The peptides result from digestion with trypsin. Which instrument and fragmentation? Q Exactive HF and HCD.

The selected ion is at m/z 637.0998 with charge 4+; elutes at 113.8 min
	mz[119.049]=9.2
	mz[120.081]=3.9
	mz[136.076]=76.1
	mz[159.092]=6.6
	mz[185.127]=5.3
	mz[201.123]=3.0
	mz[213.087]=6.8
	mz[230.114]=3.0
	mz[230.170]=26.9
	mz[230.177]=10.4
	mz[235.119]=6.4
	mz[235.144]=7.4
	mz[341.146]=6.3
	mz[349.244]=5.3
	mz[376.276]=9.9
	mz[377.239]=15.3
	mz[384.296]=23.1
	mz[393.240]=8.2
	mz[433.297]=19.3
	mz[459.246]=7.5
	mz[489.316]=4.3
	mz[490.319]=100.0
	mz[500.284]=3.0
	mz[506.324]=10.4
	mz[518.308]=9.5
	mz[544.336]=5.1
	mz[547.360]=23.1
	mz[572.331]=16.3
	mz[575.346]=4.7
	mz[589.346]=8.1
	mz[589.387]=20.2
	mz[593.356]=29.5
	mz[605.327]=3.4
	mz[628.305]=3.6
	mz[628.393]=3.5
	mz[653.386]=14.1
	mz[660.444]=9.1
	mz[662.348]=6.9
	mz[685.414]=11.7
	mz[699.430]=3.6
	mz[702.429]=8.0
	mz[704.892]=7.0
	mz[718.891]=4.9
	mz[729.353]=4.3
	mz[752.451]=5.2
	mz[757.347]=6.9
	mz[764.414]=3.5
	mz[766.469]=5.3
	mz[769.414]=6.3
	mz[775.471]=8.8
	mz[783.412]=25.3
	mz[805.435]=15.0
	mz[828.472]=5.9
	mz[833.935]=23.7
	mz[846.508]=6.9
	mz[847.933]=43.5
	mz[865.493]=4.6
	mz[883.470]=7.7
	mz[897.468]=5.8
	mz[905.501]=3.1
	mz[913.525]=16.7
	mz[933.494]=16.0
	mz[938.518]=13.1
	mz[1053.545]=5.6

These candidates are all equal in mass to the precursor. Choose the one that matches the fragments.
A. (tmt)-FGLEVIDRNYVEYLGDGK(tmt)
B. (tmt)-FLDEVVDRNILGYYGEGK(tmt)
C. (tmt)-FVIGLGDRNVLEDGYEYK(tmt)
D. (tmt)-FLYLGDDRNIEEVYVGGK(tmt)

D, i.e. (tmt)-FLYLGDDRNIEEVYVGGK(tmt). Number of matched b and y ions: 4 for A, 5 for B, 4 for C and 16 for D.

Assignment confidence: 99%
Peaks accounted for: imm F (120.081), imm Y (136.076), cleaved tag (230.170), a(1) (349.244), y(1) (376.276), b(1) (377.239), y(2) (433.297), b(2) (490.319), y(4) (589.387), b(8) 2+ (605.327), b(3) (653.386), b(9) 2+ (662.348), b(10) 2+ (718.891), y(5) (752.451), b(4) (766.469), b(11) 2+ (783.412), b(12) 2+ (847.933), b(13) 2+ (897.468), b(6) (938.518), b(7) (1053.545)